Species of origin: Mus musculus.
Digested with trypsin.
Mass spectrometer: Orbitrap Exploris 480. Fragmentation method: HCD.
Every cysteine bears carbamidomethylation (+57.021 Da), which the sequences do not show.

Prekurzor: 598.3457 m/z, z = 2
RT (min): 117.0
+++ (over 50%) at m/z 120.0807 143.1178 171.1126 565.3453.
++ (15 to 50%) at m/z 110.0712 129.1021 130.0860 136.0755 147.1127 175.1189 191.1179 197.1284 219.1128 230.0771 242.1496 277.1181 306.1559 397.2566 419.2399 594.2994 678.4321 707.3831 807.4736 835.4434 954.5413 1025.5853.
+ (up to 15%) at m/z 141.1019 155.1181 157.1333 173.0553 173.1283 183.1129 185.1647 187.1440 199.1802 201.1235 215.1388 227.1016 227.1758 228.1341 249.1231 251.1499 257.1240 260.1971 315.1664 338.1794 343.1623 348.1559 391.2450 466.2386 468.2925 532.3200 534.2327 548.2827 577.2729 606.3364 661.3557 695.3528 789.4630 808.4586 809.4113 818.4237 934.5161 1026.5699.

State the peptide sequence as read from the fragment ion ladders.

Precursor at m/z 598.3457 and 2+, hence neutral mass 1194.677 Da.

y series, read from the C-terminus, beginning at water plus a proton (19.018):
y1 147.1127: +128.0949 = K
y2 260.1971: +113.0844 = L/I
y3 397.2566: +137.0595 = H
y4 468.2925: +71.0359 = A
y5 565.3453: +97.0528 = P
y6 678.4321: +113.0868 = L/I
y7 807.4736: +129.0415 = E
y8 954.5413: +147.0677 = F
y9 1025.5853: +71.0440 = A
Last y ion to whole peptide (MH+): 170.10 = a gap consistent with A + V, or G + L/I

Here is the b series, read from the N-terminus and starting from a proton (1.007):
b2 171.1126: +170.1053 = a gap consistent with A + V, or G + L/I
b3 242.1496: +71.0370 = A

That gives [gap 170.1053]AFELPAHLK; these steps do not settle the rest. Read L as L or I.

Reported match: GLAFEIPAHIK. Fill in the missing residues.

- GL: calculated 170.106, observed 170.1053
The peptide's calculated mass is 1194.676 Da.

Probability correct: 99%
Ions assigned:
- 147.1127: y(1)
- 260.1971: y(2)
- 397.2566: y(3)
- 468.2925: y(4)
- 565.3453: y(5)
- 678.4321: y(6)
- 807.4736: y(7)
- 954.5413: y(8)
- 1025.5853: y(9)
- 171.1126: b(2)
- 242.1496: b(3)
- 129.1021: y(1)-H2O
- 130.0860: y(1)-NH3
- 789.4630: y(7)-H2O
- 143.1178: a(2)
- 191.1179: int(AF-CO)
- 219.1128: int(AF)
- 249.1231: int(FE-CO)
- 251.1499: int(HI)
- 277.1181: int(FE)
- 306.1559: int(PAH)
- 348.1559: int(AFE)
- 419.2399: int(IPAH)
- 110.0712: immonium H
- 120.0807: immonium F